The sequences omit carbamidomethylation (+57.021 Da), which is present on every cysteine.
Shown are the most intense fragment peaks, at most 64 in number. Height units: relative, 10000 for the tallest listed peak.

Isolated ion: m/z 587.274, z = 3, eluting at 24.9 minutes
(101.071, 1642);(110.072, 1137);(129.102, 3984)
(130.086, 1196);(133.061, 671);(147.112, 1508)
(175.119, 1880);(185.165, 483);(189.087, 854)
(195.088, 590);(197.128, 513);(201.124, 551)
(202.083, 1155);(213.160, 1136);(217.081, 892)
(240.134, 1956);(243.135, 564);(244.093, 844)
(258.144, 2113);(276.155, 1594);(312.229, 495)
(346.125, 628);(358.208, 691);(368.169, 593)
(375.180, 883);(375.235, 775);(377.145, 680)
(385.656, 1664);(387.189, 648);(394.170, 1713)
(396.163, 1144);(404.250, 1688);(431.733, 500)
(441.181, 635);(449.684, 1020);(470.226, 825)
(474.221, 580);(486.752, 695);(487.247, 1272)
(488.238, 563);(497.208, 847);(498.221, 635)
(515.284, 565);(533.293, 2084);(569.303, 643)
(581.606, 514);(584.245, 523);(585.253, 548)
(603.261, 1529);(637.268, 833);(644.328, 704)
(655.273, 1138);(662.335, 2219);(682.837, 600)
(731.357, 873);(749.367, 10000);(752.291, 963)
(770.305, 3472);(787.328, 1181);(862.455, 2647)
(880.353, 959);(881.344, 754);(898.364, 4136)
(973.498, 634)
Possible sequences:
- SNGHTSADQLSEEKEK (firm, 99%)
Modified residues: none
Explained intensity: 76%
Cleavages seen: 13 of 15
Observed mass: 1758.800 Da
Stretches of unproven order: S1-N2, G3-H4
Peak identities:
(101.071, 1642) [imm Q];(110.072, 1137) [imm H];(129.102, 3984) [y1-18]
(130.086, 1196) [y1-17];(133.061, 671) [n/a];(147.112, 1508) [y1]
(175.119, 1880) [n/a];(185.165, 483) [n/a];(189.087, 854) [internal TS]
(195.088, 590) [internal GH];(197.128, 513) [n/a];(201.124, 551) [internal LS]
(202.083, 1155) [b2];(213.160, 1136) [n/a];(217.081, 892) [internal SE]
(240.134, 1956) [n/a];(243.135, 564) [n/a];(244.093, 844) [internal DQ]
(258.144, 2113) [y2-18];(276.155, 1594) [y2];(312.229, 495) [n/a]
(346.125, 628) [internal SEE];(358.208, 691) [n/a];(368.169, 593) [a4]
(375.180, 883) [n/a];(375.235, 775) [n/a];(377.145, 680) [b8-17^2+]
(385.656, 1664) [b8^2+];(387.189, 648) [internal EEK];(394.170, 1713) [n/a]
(396.163, 1144) [b4];(404.250, 1688) [y3];(431.733, 500) [y7^2+]
(441.181, 635) [n/a];(449.684, 1020) [b9^2+];(470.226, 825) [n/a]
(474.221, 580) [internal SEEK];(486.752, 695) [y8-18^2+];(487.247, 1272) [y8-17^2+]
(488.238, 563) [n/a];(497.208, 847) [b5];(498.221, 635) [n/a]
(515.284, 565) [y4-18];(533.293, 2084) [y4];(569.303, 643) [n/a]
(581.606, 514) [n/a];(584.245, 523) [b6];(585.253, 548) [n/a]
(603.261, 1529) [n/a];(637.268, 833) [b7-18];(644.328, 704) [y5-18]
(655.273, 1138) [b7];(662.335, 2219) [y5];(682.837, 600) [y12^2+]
(731.357, 873) [y6-18];(749.367, 10000) [y6];(752.291, 963) [b8-18]
(770.305, 3472) [b8];(787.328, 1181) [n/a];(862.455, 2647) [y7]
(880.353, 959) [b9-18];(881.344, 754) [b9-17];(898.364, 4136) [b9]
(973.498, 634) [n/a]

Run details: Sample from Mus musculus. Sample details: genotype: wild type; material: lung; extract: integral membrane fraction (carbonate-extracted); time: adult. Proteins were proteolysed with trypsin.